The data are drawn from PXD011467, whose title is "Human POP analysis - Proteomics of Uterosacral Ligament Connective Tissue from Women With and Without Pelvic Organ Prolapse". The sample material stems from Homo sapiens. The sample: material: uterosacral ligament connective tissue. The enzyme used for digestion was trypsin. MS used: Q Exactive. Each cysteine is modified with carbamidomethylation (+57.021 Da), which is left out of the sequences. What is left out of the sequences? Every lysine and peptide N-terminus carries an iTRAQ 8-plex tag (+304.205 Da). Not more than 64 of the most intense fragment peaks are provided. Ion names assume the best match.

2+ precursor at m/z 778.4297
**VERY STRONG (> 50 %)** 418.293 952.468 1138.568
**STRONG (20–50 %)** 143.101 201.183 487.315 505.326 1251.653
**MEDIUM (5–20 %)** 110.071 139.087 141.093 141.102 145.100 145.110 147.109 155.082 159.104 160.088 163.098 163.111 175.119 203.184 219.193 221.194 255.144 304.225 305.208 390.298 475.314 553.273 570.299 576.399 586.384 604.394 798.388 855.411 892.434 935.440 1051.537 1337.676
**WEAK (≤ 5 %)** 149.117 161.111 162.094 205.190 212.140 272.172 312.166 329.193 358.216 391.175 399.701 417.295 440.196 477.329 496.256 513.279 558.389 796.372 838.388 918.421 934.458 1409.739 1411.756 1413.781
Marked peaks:
952.47 y10
418.29 b1
1138.57 y12
487.32 b2-H2O
505.33 b2
586.38 b3-H2O
390.30 a1
935.44 y10-NH3
604.39 b3
1051.54 y11
175.12 y1
576.40 a3
855.41 y9
553.27 y6-NH3
570.30 y6
798.39 y8
155.08 int PG
255.14 y2-NH3
513.28 y5
477.33 a2
440.20 int PGPMG
312.17 y3-NH3
329.19 y3
496.26 y5-NH3
838.39 y9-NH3
934.46 y10-H2O
399.70 y8++
272.17 y2
Putative peptide: ISVPGPMGPSGPR
ID confidence: 99%
Mods: only the fixed ones; Mass error: -3.0 ppm; Explained intensity: 59%; Protein match: Collagen alpha-1(I) chain (COL1A1, P02452); Protein's organism: Homo sapiens; Measured neutral mass: 1554.845 Da; Peptide ends: one end was not made by the enzyme; Residues whose order the peaks leave open: P6-M7, P9-S10